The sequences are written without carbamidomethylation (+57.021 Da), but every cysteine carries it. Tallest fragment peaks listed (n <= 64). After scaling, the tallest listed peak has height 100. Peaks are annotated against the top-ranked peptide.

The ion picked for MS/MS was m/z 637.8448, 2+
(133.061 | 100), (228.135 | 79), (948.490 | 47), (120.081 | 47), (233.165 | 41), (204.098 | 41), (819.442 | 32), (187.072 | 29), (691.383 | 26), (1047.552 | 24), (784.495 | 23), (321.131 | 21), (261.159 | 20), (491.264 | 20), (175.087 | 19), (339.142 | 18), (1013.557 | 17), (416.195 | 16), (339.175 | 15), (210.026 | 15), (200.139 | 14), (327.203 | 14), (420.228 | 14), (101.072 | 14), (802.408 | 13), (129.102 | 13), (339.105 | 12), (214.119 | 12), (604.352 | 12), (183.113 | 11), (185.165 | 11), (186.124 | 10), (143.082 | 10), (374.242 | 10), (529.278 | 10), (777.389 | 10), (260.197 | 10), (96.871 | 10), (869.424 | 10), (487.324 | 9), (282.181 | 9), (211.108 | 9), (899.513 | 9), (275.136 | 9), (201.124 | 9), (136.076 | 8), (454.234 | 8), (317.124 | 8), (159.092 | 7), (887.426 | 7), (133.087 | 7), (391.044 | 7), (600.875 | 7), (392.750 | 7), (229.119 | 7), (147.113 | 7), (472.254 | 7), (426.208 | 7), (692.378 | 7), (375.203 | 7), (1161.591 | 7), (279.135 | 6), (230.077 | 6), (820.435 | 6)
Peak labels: y1 +K (147.11), y2 +L (260.20), y3 +C (420.23), y4 +A (491.26), y5 +L (604.35), y6 +S (691.38), y7 +Q (819.44), y8 +E (948.49), y9 +V (1047.55), y10 +N (1161.59), b2 +LN (228.14), b3 +V (327.20), y1-H2O (129.10), y7-NH3 (802.41), b2-NH3 (211.11), a2 (200.14), Q immonium (101.07)
Match: LNVEQSLACLK
Conf.: confident
Not ruled out: nothing close
Elemental formula: C54H95N15O18S | Monoisotopic mass: 1273.6700 Da | Mass error: +3.9 ppm | Matched intensity: 33% | Observed mass: 1273.675 Da | Stretches of unproven order: none

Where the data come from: Source species: Saccharomyces cerevisiae. Sample conditions: treatment: anti-FLAG pull-down (bait Xrn1-FLAG); extract: SDS-PAGE in-gel tryptic digest. Protein cleavage by trypsin. Instrument and fragmentation method: Q Exactive, HCD.